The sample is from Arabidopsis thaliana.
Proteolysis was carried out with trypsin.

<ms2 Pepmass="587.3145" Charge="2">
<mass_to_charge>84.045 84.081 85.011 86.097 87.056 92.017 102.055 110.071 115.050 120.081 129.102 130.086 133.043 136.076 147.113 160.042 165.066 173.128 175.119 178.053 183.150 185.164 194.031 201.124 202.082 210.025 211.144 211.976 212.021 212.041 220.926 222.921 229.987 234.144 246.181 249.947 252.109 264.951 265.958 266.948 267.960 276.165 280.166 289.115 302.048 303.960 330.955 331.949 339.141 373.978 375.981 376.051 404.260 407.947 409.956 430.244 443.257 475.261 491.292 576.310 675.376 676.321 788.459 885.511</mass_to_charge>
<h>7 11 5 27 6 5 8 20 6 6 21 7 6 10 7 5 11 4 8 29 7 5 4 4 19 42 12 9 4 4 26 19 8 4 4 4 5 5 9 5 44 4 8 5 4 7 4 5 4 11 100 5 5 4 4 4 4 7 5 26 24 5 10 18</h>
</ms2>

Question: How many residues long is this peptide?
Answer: 11 residues long.

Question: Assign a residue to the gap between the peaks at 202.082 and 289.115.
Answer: The separation is 87.033, consistent with serine (S) at residue mass 87.032.

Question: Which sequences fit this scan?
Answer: SNSPIVTSVNR [high, 99%]

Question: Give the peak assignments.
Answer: 175.119 [y1]; 475.261 [y4]; 576.310 [y5]; 675.376 [y6]; 788.459 [y7]; 885.511 [y8]; 443.257 [y8^2]; 202.082 [b2]; 289.115 [b3]; 86.097 [Imm-L/I]; 87.056 [Imm-N]